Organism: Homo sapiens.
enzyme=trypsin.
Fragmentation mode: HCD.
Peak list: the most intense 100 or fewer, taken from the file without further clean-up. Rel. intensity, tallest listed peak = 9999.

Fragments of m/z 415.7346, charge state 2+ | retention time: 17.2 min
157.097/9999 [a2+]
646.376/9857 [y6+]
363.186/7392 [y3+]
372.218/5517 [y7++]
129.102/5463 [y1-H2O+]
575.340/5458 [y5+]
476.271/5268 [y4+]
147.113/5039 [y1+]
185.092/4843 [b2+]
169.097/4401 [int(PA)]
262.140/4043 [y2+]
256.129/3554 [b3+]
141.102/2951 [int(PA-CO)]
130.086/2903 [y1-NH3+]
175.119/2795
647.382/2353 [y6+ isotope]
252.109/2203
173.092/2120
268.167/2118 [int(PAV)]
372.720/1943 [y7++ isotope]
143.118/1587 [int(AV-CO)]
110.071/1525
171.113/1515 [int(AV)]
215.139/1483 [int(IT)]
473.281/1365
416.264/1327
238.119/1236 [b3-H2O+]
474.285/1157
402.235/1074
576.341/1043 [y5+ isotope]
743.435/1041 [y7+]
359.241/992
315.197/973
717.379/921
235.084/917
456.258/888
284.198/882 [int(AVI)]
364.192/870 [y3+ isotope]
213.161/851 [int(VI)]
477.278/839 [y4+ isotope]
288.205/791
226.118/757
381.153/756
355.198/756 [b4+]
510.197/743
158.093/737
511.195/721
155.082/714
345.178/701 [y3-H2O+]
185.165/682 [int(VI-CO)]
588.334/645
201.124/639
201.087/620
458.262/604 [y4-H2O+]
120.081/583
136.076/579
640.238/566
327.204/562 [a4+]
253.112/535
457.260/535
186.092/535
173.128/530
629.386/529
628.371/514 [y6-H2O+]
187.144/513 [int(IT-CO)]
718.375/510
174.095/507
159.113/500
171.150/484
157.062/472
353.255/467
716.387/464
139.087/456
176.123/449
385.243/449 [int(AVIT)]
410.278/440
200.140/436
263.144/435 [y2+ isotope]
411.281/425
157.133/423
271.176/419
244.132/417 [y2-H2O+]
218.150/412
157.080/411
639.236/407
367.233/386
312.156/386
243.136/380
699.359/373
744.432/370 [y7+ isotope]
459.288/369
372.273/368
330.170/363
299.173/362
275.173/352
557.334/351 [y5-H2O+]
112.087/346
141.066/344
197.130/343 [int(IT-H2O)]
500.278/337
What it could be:
1. SPAVITDK | 99%
Mods: none | Calculated mass: 829.4545 Da | Backbone bonds with an ion: 7 of 7 | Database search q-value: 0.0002 | Residues whose order the peaks leave open: none